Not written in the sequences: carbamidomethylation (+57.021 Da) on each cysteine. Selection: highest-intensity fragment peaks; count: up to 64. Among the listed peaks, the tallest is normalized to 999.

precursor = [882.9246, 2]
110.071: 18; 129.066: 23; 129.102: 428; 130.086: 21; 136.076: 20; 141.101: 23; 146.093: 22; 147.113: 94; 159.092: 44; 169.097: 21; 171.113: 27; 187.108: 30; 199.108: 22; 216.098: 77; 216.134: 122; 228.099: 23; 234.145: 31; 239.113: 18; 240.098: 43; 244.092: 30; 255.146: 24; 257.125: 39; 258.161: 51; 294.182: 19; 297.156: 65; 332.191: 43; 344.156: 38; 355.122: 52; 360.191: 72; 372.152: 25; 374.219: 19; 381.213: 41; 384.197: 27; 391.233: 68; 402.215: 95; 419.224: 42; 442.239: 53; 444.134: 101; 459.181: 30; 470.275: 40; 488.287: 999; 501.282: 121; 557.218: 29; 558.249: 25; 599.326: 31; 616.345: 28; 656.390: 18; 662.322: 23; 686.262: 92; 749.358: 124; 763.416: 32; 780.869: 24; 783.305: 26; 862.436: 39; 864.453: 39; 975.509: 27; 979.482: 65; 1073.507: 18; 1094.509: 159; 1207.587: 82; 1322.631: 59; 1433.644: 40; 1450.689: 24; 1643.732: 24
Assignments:
488.287,y4
129.102,y1-H2O
1094.509,y9
147.113,y1
1207.587,y10
216.098,internal SQ
391.233,y3
297.156,b3-H2O
979.482,y8
1322.631,y11
1433.644,y12-NH3
470.275,y4-H2O
257.125,internal QQ
864.453,y7
344.156,internal SQQ
763.416,y6
599.326,y5-NH3
459.181,internal SQQD
244.092,internal QD
187.108,b2
616.345,y5
558.249,b5
372.152,internal QQD
1450.689,y12
780.869,y13-H2O²⁺
169.097,b2-H2O
130.086,y1-NH3
294.182,y2
Best match: VSQQDLDDTFQPPFK
Certainty: 99%
Alternative assignments: none in contention
Monoisotopic mass: 1763.8366 Da
Matched intensity: 62%
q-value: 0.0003
From protein: Fibronectin type III-like domain-containing protein (LOC100820868, A0A0Q3EAL0)
Organism: Brachypodium distachyon
Precursor neutral mass: 1763.835 Da

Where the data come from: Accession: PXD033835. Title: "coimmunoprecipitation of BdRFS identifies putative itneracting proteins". The analysed material came from Brachypodium distachyon. Sample conditions: material: leaf; health: healthy; extract: co-immunoprecipitation eluate, in-gel trypsin digest. The protease used was trypsin. For these measurements the instrument was Q Exactive HF. The peak lists were processed by MaxQuant, which moves fragments of known charge to their 1+ m/z.